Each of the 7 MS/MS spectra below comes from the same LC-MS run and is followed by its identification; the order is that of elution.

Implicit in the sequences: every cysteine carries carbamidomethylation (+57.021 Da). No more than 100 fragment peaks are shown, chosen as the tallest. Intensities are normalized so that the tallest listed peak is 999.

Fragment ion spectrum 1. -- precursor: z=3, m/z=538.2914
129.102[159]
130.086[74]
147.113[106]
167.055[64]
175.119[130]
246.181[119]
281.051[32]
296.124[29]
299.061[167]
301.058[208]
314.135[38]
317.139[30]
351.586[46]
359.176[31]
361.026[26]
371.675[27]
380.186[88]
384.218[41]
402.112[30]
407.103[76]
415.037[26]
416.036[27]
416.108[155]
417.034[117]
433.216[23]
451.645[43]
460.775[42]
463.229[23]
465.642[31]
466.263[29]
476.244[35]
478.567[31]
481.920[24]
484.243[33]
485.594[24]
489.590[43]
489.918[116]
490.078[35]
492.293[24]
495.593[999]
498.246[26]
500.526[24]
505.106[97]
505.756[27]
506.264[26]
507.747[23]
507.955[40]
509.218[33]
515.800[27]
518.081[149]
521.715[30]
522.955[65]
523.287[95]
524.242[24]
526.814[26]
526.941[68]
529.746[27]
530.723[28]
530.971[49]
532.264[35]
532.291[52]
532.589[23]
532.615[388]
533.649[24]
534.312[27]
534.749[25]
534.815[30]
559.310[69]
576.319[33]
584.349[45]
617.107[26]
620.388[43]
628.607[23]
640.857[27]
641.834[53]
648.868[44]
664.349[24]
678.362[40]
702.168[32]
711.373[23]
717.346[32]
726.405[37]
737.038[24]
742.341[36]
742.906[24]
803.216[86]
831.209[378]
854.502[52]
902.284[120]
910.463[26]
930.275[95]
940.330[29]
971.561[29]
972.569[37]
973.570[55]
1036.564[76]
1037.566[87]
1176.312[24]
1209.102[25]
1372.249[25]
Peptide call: CRQTGRPHGFLRK [90%]
Monoisotopic mass: 1611.8528 Da | Mass error: -0.3 ppm | Backbone bonds with an ion: 5 of 12 | Measured neutral mass: 1611.852 Da | Order not shown by the fragments: C1-R2, Q3-T4, G5-R6, P7-H8, G9-R12
Annotation: y1-H2O (129.102), y1-NH3 (130.086), y1 (147.113), b2 (317.139), b6-NH3^2 (371.675), b6^2 (380.186), parent-H2O^3 (532.291), parent-NH3^3 (532.615), y9^2 (534.312), y9^2 13C (534.815), y5 (620.388), y11^2 (648.868), b6-NH3 (742.341), y7 (854.502)

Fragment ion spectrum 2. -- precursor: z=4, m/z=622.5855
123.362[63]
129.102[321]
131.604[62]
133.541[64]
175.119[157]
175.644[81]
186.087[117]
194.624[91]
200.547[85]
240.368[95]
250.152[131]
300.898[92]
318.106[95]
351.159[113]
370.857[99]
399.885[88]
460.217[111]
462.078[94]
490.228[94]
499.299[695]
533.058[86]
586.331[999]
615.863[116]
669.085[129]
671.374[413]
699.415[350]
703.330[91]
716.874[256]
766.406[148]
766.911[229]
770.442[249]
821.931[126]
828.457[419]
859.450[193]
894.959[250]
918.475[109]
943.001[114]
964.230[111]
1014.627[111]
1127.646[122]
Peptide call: KTVVADGVGQGYKEVQEISPNLR [90%]
Monoisotopic mass: 2486.3129 Da | Mass error: -0.0 ppm | Backbone bonds with an ion: 10 of 22 | Measured neutral mass: 2486.313 Da | Order not shown by the fragments: K1-G7, G9-Q10, G11-E14, P20-L22
Annotation: y1 (175.119), GQ internal (186.087), y4^2 (250.152), y4 (499.299), y5 (586.331), b7 (671.374), y6 (699.415), b14^2 (716.874), b15^2 (766.406), y13^2 (766.911), b8 (770.442), b16-NH3^2 (821.931), y7 (828.457), y15^2 (859.450), b17^2 (894.959)

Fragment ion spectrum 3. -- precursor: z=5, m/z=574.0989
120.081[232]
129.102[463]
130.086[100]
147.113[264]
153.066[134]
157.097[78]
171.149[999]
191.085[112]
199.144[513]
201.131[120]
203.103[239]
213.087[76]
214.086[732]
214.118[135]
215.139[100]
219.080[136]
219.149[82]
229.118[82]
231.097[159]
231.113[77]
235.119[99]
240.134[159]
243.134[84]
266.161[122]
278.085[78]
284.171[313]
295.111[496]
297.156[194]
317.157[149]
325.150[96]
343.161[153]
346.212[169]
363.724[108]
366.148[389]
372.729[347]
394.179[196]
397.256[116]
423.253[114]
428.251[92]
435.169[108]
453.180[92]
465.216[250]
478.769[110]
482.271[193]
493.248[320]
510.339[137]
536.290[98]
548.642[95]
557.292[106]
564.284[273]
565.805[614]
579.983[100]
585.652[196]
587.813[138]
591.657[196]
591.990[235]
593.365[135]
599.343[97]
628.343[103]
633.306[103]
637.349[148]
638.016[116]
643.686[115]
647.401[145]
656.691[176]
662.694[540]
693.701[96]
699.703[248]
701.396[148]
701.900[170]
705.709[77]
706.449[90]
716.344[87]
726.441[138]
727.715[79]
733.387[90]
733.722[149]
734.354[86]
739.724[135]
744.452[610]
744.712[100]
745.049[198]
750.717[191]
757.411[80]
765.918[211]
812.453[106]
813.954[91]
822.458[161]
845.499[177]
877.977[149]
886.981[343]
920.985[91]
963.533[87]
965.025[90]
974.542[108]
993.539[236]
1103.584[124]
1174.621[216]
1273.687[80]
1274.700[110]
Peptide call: VVFM[Oxidation]ASTEGGVEIEKVAEETPHLIHK [99%]
Monoisotopic mass: 2865.4582 Da | Mass error: -0.0 ppm | Backbone bonds with an ion: 22 of 25 | Measured neutral mass: 2865.458 Da | Order not shown by the fragments: S6-T7, G10-V11
Annotation: immonium F (120.081), y1-H2O (129.102), y1-NH3 (130.086), y1 (147.113), GV internal (157.097), a2 (171.149), M[Oxidation]A-CO internal (191.085), b2 (199.144), TE-CO internal (203.103), TE-H2O internal (213.087), GGV internal (214.118), EI-CO internal (215.139), M[Oxidation]A internal (219.080), VE internal (229.118), TE internal (231.097), PH internal (235.119), EI internal (243.134), y2-H2O (266.161), y2 (284.171), FM[Oxidation] internal (295.111), EGGV internal (343.161), b3 (346.212), FM[Oxidation]A internal (366.148), y6^2 (372.729), VFM[Oxidation] internal (394.179), y3 (397.256), y7^2 (423.253), EKVA internal (428.251), FM[Oxidation]AS internal (453.180), VFM[Oxidation]A internal (465.216), y8-H2O^2 (478.769), b4 (493.248), y4 (510.339), a5 (536.290), y14^3 (548.642), b5 (564.284), y10^2 (587.813), y15^3 (591.657), y15^3 13C (591.990), y11-H2O^2 (628.343), b6-H2O (633.306), y11^2 (637.349), y17^3 (643.686), y5 (647.401), y18^3 (662.694), y12^2 (701.396), y12^2 13C (701.900), y19^3 (705.709), b7-H2O (734.354), y6 (744.452), y13-NH3^2 (757.411), y13^2 (765.918), y14^2 (822.458), y7 (845.499), y15-H2O^2 (877.977), y15^2 (886.981), y17^2 (965.025), y8 (974.542), y18^2 (993.539), y9 (1103.584), y10 (1174.621), y11 (1273.687), y11 13C (1274.700)

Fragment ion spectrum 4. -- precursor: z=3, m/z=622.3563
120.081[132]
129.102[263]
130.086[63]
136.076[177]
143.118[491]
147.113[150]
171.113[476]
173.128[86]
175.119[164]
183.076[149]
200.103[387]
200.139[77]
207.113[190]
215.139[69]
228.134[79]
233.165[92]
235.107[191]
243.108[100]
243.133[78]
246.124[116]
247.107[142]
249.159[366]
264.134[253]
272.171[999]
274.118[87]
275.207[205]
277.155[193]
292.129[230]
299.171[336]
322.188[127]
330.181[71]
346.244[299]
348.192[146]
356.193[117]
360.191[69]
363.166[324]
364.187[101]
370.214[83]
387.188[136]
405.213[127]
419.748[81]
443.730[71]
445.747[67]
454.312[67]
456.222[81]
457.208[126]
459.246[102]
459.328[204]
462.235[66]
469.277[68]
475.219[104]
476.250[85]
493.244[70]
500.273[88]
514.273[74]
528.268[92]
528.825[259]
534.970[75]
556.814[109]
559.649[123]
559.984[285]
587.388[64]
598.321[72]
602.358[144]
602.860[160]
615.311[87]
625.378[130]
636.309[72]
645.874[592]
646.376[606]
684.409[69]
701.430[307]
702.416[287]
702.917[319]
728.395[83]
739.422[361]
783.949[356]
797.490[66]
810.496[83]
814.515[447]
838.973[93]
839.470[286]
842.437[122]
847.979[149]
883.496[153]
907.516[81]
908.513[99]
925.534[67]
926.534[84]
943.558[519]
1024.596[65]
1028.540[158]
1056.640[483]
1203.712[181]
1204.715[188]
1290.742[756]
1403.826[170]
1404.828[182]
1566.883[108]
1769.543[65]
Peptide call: VAQYISFLELNQIAKK [99%]
Monoisotopic mass: 1864.0458 Da | Mass error: +0.7 ppm | Backbone bonds with an ion: 15 of 15 | Measured neutral mass: 1864.047 Da | Order not shown by the fragments: none
Annotation: immonium F (120.081), y1-H2O (129.102), y1-NH3 (130.086), immonium Y (136.076), a2 (143.118), y1 (147.113), b2 (171.113), AQ internal (200.103), AK internal (200.139), SF-CO internal (207.113), LE-CO internal (215.139), LN internal (228.134), SF internal (235.107), NQ internal (243.108), LE internal (243.133), YI-CO internal (249.159), QY-CO internal (264.134), y2 (275.207), YI internal (277.155), QY internal (292.129), b3 (299.171), ISF-H2O internal (330.181), y3 (346.244), ISF internal (348.192), LNQ internal (356.193), AQY internal (363.166), YIS internal (364.187), QYI internal (405.213), y4 (459.328), b4 (462.235), LNQI internal (469.277), AQYI internal (476.250), y9^2 (528.825), y5 (587.388), y10^2 (602.358), y10^2 13C (602.860), y11^2 (645.874), y11^2 13C (646.376), y6-NH3 (684.409), y6 (701.430), y12^2 (702.416), y12^2 13C (702.917), y13^2 (783.949), y7-NH3 (797.490), y7 (814.515), y14-H2O^2 (838.973), y14-NH3^2 (839.470), y14^2 (847.979), y15^2 (883.496), y8-NH3 (926.534), y8 (943.558), y9 (1056.640), y10 (1203.712), y10 13C (1204.715), y11 (1290.742), y12 (1403.826), y12 13C (1404.828), y13 (1566.883)

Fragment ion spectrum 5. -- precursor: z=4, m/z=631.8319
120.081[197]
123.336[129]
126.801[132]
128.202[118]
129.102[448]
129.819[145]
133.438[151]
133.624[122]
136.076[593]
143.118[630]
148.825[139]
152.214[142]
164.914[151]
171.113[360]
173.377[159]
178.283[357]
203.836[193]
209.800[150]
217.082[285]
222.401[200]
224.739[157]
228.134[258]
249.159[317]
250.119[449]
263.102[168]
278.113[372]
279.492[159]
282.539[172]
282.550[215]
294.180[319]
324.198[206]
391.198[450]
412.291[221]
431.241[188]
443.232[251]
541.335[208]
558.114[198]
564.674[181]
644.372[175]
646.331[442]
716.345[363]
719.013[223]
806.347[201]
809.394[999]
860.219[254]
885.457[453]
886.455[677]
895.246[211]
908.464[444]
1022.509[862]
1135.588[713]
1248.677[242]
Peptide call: AVKIEESEINYLLNVYNTHFK [99%]
Monoisotopic mass: 2523.3009 Da | Mass error: -1.0 ppm | Backbone bonds with an ion: 12 of 20 | Measured neutral mass: 2523.298 Da | Order not shown by the fragments: A1-V2, K3-I4, E6-E8, I9-Y11, N17-T18, F20-K21
Annotation: immonium F (120.081), y1-H2O (129.102), immonium Y (136.076), a2 (143.118), b2 (171.113), ES internal (217.082), IN internal (228.134), NY-CO internal (250.119), NY internal (278.113), y2 (294.180), INY internal (391.198), b4 (412.291), y3 (431.241), b5 (541.335), y5 (646.331), y6 (809.394), b8 (886.455), y7 (908.464), y8 (1022.509), y9 (1135.588), y10 (1248.677)

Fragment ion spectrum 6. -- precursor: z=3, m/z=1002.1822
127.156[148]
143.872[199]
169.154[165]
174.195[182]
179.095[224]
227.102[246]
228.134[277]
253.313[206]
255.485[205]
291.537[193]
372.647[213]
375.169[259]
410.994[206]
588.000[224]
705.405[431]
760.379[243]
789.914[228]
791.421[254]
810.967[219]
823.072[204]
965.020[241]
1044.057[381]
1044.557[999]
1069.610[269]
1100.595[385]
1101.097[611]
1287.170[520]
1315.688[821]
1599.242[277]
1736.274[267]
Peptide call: LNM[Oxidation]GPEFLSAFTVGDQLLWGAAEPLRR [90%]
Monoisotopic mass: 3003.5277 Da | Mass error: -1.0 ppm | Backbone bonds with an ion: 8 of 26 | Measured neutral mass: 3003.525 Da | Order not shown by the fragments: L1-N2, P5-F7, S9-A10, F11-V13, G14-D15, Q16-R27
Annotation: b2 (228.134), b3 (375.169), y12^2 (705.405), y14^2 (791.421), y17^2 (965.020), y19^2 (1044.057), y20^2 (1100.595), y20^2 13C (1101.097), y23^2 (1287.170), y24^2 (1315.688)

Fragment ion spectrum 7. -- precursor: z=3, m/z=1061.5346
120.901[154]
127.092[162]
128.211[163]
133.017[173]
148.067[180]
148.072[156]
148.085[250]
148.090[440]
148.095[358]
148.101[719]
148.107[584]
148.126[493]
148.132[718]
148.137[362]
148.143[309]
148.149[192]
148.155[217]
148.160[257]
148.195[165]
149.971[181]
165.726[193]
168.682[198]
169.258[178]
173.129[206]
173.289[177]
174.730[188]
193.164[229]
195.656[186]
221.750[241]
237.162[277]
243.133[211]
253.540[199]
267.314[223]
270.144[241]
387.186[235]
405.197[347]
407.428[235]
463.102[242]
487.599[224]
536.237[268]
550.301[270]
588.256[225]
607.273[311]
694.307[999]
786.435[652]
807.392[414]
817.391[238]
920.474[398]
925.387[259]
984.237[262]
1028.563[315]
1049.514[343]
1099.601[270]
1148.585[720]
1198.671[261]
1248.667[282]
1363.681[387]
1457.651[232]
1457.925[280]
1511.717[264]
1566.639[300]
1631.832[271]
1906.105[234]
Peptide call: SITKDQIIEAVAAM[Oxidation]SVM[Oxidation]DVVELISAMEEK [90%]
Monoisotopic mass: 3181.5808 Da | Mass error: +0.4 ppm | Backbone bonds with an ion: 12 of 28 | Measured neutral mass: 3181.582 Da | Order not shown by the fragments: S1-I7, I8-E9, A12-V19, E27-K29
Annotation: a2 (173.129), y3-H2O (387.186), y3 (405.197), y4 (536.237), b10^2 (550.301), y5 (607.273), y6 (694.307), b7 (786.435), y7 (807.392), y8 (920.474), b9 (1028.563), y9 (1049.514), b10 (1099.601), y10 (1148.585), b11 (1198.671)

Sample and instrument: Derived from Escherichia coli. E. coli K-12 lysate SEC-fractionated, crosslinked with DSS, pooled, reduced/alkylated, LysC/trypsin digested, SCX and hSAX fractionated; nano-RP C18 50 cm LC, Q Exactive HF (or Fusion Lumos), top10 stepped-HCD, precursors z=3-6. Experimental condition: material: Fanconi anaemia monoubiquitin ligase complex; extract: SCX fractionation; fraction: SCX 25 to 28. Digestion enzyme: trypsin.